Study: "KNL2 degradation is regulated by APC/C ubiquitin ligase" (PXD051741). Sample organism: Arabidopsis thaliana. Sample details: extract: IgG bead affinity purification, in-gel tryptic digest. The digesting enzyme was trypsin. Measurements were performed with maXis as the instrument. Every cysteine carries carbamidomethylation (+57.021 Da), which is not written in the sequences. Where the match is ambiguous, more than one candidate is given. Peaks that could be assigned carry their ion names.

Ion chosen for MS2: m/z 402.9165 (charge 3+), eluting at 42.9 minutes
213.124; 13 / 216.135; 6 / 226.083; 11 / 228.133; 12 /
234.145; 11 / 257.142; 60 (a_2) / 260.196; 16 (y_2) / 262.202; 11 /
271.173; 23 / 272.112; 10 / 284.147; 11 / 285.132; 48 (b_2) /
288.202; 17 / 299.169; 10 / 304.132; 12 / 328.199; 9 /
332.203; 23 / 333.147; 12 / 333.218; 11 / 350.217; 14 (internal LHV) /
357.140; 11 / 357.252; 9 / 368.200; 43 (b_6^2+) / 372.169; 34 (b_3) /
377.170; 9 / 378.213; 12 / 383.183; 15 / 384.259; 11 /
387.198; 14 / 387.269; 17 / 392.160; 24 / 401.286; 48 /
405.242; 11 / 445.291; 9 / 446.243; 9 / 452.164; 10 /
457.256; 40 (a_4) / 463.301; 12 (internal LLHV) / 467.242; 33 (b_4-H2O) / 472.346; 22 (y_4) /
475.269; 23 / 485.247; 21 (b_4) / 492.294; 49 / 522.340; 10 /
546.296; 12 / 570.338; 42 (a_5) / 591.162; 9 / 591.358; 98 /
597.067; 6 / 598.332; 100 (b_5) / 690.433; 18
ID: HFSLLHVLLK
How sure: 99%
Bonds covered: 6 of 9; Precursor neutral mass: 1205.728 Da